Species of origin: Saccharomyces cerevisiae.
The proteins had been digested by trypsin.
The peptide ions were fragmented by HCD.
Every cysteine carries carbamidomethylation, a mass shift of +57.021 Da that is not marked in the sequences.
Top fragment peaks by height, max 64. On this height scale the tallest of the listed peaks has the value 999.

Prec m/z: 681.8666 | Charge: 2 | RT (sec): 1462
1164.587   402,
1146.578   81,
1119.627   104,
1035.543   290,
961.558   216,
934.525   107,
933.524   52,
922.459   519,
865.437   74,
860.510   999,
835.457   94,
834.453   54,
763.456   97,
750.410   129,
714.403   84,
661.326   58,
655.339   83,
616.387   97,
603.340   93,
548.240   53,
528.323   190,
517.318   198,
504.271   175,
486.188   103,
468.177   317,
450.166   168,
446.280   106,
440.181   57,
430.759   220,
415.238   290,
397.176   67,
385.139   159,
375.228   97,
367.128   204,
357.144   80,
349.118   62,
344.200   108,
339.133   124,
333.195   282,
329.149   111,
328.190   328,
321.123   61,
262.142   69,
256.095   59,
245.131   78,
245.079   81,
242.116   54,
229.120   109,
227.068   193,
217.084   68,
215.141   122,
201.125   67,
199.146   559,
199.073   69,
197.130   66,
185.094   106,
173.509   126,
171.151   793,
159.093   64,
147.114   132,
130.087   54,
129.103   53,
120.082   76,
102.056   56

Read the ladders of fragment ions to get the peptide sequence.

Precursor (2+) at m/z 681.8666: neutral mass 1361.719 Da.

y series (read from the C-terminus; start 19.018, water plus a proton):
y1 147.114: +128.096 = K
y2 262.142: +115.028 = D
y3 375.228: +113.086 = L/I
y4 504.271: +129.043 = E
y5 603.340: +99.069 = V
y6 750.410: +147.070 = F
y7 865.437: +115.027 = D
y8 922.459: +57.022 = G
y9 1035.543: +113.084 = L/I
y10 1164.587: +129.044 = E
Step from the last y ion to MH+: 198.14 = maybe V + V

In the b series, reading runs from the N-terminus and begins at a proton (1.007):
b2 199.146: +198.139 = maybe V + V
b3 328.190: +129.044 = E

Combined: <gap 198.139>ELGDFVELDK. These steps give only the mass of each gap. I and L are not distinguished.

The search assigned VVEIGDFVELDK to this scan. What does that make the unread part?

VV weighs 198.137, for the gap of 198.139.
Peptide mass: 1361.708 Da (calculated).

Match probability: 99%
Annotation:
mz,ion
102.056,imm. E
120.082,imm. F
129.103,y1-H2O
130.087,y1-NH3
147.114,y1
171.151,a2
199.146,b2
262.142,y2
328.190,b3
375.228,y3
504.271,y4
603.340,y5
750.410,y6
865.437,y7
922.459,y8
1035.543,y9
1146.578,y10-H2O
1164.587,y10